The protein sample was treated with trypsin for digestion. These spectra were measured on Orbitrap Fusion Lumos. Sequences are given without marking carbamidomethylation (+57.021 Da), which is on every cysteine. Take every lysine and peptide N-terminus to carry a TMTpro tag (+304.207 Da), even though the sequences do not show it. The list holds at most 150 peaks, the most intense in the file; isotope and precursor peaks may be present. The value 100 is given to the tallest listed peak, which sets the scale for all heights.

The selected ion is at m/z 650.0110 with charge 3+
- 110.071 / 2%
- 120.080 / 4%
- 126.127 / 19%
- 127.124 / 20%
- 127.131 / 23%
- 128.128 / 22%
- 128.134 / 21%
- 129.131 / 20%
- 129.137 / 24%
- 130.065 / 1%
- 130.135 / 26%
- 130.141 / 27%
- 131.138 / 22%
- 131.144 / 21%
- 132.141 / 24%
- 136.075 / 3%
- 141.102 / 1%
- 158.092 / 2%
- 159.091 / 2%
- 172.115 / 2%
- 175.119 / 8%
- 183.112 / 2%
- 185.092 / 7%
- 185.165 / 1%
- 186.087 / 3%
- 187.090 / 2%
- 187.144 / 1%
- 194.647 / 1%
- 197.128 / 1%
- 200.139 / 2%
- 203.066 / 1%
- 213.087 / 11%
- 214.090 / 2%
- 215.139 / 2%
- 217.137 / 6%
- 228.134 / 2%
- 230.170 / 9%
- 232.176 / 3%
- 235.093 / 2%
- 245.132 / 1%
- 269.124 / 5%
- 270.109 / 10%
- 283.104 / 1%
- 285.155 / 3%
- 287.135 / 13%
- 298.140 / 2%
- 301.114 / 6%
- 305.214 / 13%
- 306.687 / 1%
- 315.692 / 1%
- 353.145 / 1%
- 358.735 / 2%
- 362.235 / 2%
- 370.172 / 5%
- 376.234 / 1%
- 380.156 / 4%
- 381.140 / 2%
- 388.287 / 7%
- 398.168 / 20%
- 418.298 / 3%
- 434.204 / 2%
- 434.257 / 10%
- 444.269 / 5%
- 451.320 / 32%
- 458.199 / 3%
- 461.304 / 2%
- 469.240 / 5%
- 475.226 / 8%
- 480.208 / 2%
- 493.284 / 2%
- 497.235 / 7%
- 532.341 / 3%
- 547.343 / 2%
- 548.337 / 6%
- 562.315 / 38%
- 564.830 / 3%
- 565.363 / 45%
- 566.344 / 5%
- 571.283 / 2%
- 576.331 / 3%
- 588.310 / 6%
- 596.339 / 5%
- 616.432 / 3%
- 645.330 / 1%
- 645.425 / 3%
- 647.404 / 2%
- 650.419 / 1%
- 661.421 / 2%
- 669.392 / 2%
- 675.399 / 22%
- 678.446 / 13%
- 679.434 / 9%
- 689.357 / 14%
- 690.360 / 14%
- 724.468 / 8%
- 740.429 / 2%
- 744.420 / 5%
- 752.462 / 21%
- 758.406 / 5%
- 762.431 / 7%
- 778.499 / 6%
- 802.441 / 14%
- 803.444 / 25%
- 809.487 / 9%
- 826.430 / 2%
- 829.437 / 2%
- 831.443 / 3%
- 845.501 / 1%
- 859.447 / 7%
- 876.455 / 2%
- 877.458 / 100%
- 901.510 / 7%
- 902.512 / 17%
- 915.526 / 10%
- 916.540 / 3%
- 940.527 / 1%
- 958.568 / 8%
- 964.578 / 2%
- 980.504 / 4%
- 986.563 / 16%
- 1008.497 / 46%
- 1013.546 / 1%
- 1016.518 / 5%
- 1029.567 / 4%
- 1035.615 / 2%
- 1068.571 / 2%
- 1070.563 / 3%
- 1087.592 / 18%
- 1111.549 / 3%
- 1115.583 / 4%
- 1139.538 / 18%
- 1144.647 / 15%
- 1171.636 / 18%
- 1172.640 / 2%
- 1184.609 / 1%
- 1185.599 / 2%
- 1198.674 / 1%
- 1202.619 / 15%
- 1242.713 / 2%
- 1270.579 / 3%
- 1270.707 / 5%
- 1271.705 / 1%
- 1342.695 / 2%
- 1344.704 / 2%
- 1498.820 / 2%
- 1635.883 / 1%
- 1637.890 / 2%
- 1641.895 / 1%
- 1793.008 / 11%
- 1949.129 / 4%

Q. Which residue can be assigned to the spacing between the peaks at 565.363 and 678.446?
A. Observed 113.083, residue mass 113.084, matched to leucine or isoleucine (L/I).

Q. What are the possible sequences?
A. EQLSDMMMINK (99%)

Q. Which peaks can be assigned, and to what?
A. 126.127 = reporter, 127.124 = reporter, 127.131 = reporter, 128.128 = reporter, 128.134 = reporter, 129.131 = reporter, 129.137 = reporter, 130.135 = reporter, 130.141 = reporter, 131.138 = reporter, 131.144 = reporter, 132.141 = reporter, 200.139 = internal-IN-CO, 203.066 = internal-SD, 217.137 = internal-MI-CO, 228.134 = internal-IN, 245.132 = internal-MI, 305.214 = whole tag, 434.257 = b1, 451.320 = y1, 548.337 = y2-NH3, 562.315 = b2, 565.363 = y2, 647.404 = a3, 661.421 = y3-NH3, 675.399 = b3, 678.446 = y3, 744.420 = b4-H2O, 762.431 = b4, 809.487 = y4, 859.447 = b5-H2O, 877.458 = b5, 940.527 = y5, 980.504 = a6, 1008.497 = b6, 1111.549 = a7, 1139.538 = b7, 1270.579 = b8